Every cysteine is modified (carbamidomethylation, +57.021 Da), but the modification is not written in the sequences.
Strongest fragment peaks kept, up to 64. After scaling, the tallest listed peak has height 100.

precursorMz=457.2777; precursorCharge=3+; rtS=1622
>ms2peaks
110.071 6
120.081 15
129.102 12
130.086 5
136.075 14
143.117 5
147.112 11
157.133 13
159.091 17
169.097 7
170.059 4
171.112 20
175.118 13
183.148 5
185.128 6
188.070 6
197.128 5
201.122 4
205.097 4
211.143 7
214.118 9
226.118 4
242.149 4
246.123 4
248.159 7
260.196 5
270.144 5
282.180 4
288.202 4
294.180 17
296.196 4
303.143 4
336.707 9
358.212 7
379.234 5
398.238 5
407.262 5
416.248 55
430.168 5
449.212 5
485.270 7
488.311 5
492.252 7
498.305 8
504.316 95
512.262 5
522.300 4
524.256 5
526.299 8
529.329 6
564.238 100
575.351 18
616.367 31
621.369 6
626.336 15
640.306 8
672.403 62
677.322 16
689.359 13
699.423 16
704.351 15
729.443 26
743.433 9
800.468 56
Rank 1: [+42.0106]-SKAKIGAPAPLFK
Certainty: 0.80
Alternatives: SKAK[+42.0106]IGAPAPLFK (0.10); SK[+42.0106]AKIGAPAPLFK (0.10)
The site of the modification is ambiguous.
Precursor neutral mass: 1368.811 Da
Fragment ions, assuming the first: y1 = 147.112, y2 = 294.180, y3 = 407.262, y4 = 504.316, y5 = 575.351, y6 = 672.403, y6++ = 336.707, y7 = 743.433, y8 = 800.468, b8++ = 398.238, y1-H2O = 129.102, y1-NH3 = 130.086, int GAP = 226.118, int IGA = 242.149, int APL = 282.180, int PLF = 358.212, int PAPL = 379.234, int PAPLF = 526.299, imm(F) = 120.081

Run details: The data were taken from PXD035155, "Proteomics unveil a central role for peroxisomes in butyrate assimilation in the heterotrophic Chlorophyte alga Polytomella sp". The sample analysed here came from Polytomella sp. SAG 198.80. Digestion protease: trypsin. Run on Q Exactive HF.